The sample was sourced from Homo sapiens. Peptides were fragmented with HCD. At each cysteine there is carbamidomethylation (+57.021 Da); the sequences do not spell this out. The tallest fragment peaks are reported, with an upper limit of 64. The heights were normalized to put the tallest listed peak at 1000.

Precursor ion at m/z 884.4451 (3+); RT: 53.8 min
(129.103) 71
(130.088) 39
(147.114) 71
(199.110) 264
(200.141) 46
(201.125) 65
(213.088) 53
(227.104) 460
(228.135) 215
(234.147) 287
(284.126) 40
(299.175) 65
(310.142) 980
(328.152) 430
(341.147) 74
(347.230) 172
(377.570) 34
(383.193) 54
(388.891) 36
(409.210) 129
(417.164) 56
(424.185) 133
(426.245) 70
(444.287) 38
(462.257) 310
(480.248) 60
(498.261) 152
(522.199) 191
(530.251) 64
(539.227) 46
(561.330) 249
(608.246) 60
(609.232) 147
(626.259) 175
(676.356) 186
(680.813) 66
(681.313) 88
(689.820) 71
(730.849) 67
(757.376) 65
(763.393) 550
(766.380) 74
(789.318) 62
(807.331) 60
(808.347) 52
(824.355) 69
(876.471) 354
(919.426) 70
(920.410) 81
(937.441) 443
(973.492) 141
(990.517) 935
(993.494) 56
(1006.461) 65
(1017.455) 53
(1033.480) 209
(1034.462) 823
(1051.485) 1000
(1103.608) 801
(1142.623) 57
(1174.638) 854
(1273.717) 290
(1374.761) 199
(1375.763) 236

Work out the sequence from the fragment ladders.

The precursor ion at m/z 884.4451 carries charge 3+, so its neutral mass is 2650.313 Da.

The y series is read from the C-terminus and starts from water plus a proton (19.018):
y1 147.114: +128.096 = K
y2 234.147: +87.033 = S
y3 347.230: +113.083 = L/I
y4 462.257: +115.027 = D
y5 561.330: +99.073 = V
y6 676.356: +115.026 = D
y7 763.393: +87.037 = S
y8 876.471: +113.078 = L/I
y9 990.517: +114.046 = N
y10 1103.608: +113.091 = L/I
y11 1174.638: +71.030 = A
y12 1273.717: +99.079 = V
y13 1374.761: +101.044 = T
Step from the last y ion to MH+: 1276.56 = a gap (residues unknown)

Reading from the N-terminal end, the b series starts at a proton (1.007):
b? 539.227: +538.220 = a gap (residues unknown)
b? 626.259: +87.032 = S
b? 824.355: +198.096 = a gap, perhaps P + T
b? 937.441: +113.086 = L/I
b? 1051.485: +114.044 = N

The complement of y 1374.761 lies 226.08 from b 1051.485: a gap, perhaps E + P

Together the steps give [538.220 Da]S[198.096 Da]LN[226.08 Da]TVALNLSDVDLSK, with each open stretch written as its mass. Leu and Ile weigh the same, so both are written L.

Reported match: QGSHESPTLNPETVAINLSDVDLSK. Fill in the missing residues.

QGSHE accounts for the 538.220 gap (calc. 538.214).
PT accounts for the 198.096 gap (calc. 198.100).
PE accounts for the 226.08 gap (calc. 226.095).
The whole peptide comes to 2650.309 Da, against 2650.313 measured.

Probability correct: 99%
Fragment assignments:
y1-H2O+ 129.103
y1-NH3+ 130.088
y1+ 147.114
internal PT 199.110
internal LN-CO 200.141
internal TV 201.125
internal PE 227.104
internal LN 228.135
y2+ 234.147
internal AIN 299.175
internal PET-H2O 310.142
internal PET 328.152
internal NPE 341.147
y3+ 347.230
internal SDVD 417.164
y4+ 462.257
internal PETVA 498.261
b5-NH3+ 522.199
b5+ 539.227
y5+ 561.330
b6-H2O+ 608.246
b6-NH3+ 609.232
b6+ 626.259
y6+ 676.356
b13-H2O++ 680.813
b13-NH3++ 681.313
b13++ 689.820
b14-NH3++ 730.849
y7+ 763.393
b8-NH3+ 807.331
b8+ 824.355
y8+ 876.471
b9-H2O+ 919.426
b9-NH3+ 920.410
b9+ 937.441
y9-NH3+ 973.492
y9+ 990.517
b10-H2O+ 1033.480
b10-NH3+ 1034.462
b10+ 1051.485
y10+ 1103.608
y11+ 1174.638
y12+ 1273.717
y13+ 1374.761
y13+ M+1 1375.763